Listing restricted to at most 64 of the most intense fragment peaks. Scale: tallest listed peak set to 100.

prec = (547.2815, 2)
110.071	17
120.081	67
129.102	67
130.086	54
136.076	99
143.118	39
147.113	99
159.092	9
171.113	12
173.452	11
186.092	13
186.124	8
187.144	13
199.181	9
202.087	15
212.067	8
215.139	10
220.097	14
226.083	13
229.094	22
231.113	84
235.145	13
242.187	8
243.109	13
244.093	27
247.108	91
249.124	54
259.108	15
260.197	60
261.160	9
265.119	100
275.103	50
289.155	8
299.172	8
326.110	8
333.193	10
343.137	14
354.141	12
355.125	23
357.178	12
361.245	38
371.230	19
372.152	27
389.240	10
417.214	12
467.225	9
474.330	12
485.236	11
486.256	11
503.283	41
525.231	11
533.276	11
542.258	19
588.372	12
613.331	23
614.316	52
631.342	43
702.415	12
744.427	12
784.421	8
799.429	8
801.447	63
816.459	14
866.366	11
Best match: EYGLQNEIK
Certainty: 99%
Mods: none
Molecular formula: C48H76N12O17
Theoretical neutral mass: 1092.5451 Da
Precursor mass error: +3.0 ppm
Intensity explained: 58%
Cleavages seen: 7 of 8
Protein match: Serine-type D-Ala-D-Ala carboxypeptidase (dac, D5RE18)
Observed mass: 1092.548 Da
Peak identities:
- 129.102: y1-H2O
- 130.086: y1-NH3
- 136.076: Imm-Y
- 143.118: int GL-CO
- 147.113: y1
- 171.113: int GL
- 226.083: int NE-H2O
- 242.187: y2-H2O
- 243.109: int QN
- 244.093: int NE
- 260.197: y2
- 265.119: a2
- 275.103: b2-H2O
- 299.172: int GLQ
- 354.141: int QNE-H2O
- 357.178: int NEI
- 371.230: y3-H2O
- 372.152: int QNE
- 389.240: y3
- 485.236: int LQNE
- 486.256: y4-NH3
- 503.283: y4
- 613.331: y5-H2O
- 614.316: y5-NH3
- 631.342: y5
- 744.427: y6
- 784.421: y7-NH3
- 801.447: y7
Probably co-isolated: EFNNNITIK, 2+, precursor 546.79. Ions: y3 361.245, y4 474.330, y5 588.372, y6 702.415, y7 816.459

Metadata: Species of origin: Fusobacterium nucleatum subsp. nucleatum ATCC 23726. The study maps transcript 5' and 3' ends in Fusobacterium nucleatum and characterises FoxJ, a sigma E-dependent small RNA. Proteomics compared cells overexpressing FoxJ from a plasmid with empty-plasmid controls, by analysis of an excised SDS gel band and by label-free total proteome analysis. Sample details: strain: ATCC 23726; material: cells; genome: NZ_CP028109.1. The digesting enzyme was trypsin. Setup: Orbitrap Fusion, HCD.